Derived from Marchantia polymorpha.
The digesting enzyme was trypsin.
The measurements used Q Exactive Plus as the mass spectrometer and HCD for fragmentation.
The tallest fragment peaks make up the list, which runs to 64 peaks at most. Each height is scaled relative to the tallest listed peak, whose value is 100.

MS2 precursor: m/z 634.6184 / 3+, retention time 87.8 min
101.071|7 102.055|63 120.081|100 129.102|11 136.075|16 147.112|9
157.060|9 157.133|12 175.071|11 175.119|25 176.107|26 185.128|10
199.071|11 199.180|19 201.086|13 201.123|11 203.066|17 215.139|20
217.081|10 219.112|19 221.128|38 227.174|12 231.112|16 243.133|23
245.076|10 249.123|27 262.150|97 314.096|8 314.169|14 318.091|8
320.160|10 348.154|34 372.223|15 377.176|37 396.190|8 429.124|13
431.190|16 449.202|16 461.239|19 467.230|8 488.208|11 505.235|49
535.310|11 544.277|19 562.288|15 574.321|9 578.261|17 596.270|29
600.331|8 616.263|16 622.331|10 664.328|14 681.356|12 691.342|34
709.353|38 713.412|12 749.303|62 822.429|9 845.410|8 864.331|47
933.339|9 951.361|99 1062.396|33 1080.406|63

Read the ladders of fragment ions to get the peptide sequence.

The precursor appears at m/z 634.6184 with charge 3+; its neutral mass is 1900.833 Da.

Take water plus a proton (19.018) as the start and read the y series from the C-terminus:
y1 175.119: +156.101 = R
y2 262.150: +87.031 = S
y3 377.176: +115.026 = D
y4 505.235: +128.059 = Q
y6 749.303: +244.068 = possibly D + E (order not shown)
y7 864.331: +115.028 = D
y8 951.361: +87.030 = S
y9 1080.406: +129.045 = E
Going from the last y ion to the whole peptide (MH+): 821.43 = a gap that this step does not resolve

The b series is read from the N-terminus and starts from a proton (1.007):
b2 249.123: +248.116 = possibly F + T (order not shown)
b3 396.190: +147.067 = F
b4 467.230: +71.040 = A
b5 596.270: +129.040 = E
b6 709.353: +113.083 = L/I
b7 822.429: +113.076 = L/I

Sequence with mass gaps: [248.116 Da]FAELLESD[244.068 Da]QDSR. L is written for L/I.

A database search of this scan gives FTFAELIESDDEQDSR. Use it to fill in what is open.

FT accounts for the 248.116 gap (calc. 248.116).
DE accounts for the 244.068 gap (calc. 244.070).
Whole peptide: calculated 1900.833 Da, measured 1900.833.

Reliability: 99%
Fragment annotation: 175.119 = y1 +R, 262.150 = y2 +S, 377.176 = y3 +D, 505.235 = y4 +Q, 749.303 = y6 +DE, 864.331 = y7 +D, 951.361 = y8 +S, 1080.406 = y9 +E, 249.123 = b2 +FT, 396.190 = b3 +F, 467.230 = b4 +A, 596.270 = b5 +E, 709.353 = b6 +L, 822.429 = b7 +I, 488.208 = y4-NH3, 616.263 = y5-H2O, 1062.396 = y9-H2O, 231.112 = b2-H2O, 578.261 = b5-H2O, 691.342 = b6-H2O, 221.128 = a2, 681.356 = a6, 175.071 = int(SD-CO), 199.071 = int(ES-H2O), 199.180 = int(LI-CO), 201.086 = int(AE), 203.066 = int(SD), 215.139 = int(EL-CO), 217.081 = int(ES), 219.112 = int(FA), 227.174 = int(LI), 243.133 = int(EL), 245.076 = int(DE), 314.169 = int(AEL), 318.091 = int(SDD), 320.160 = int(TFA), 348.154 = int(FAE), 449.202 = int(TFAE), 461.239 = int(FAEL), 101.071 = immonium Q, 102.055 = immonium E, 120.081 = immonium F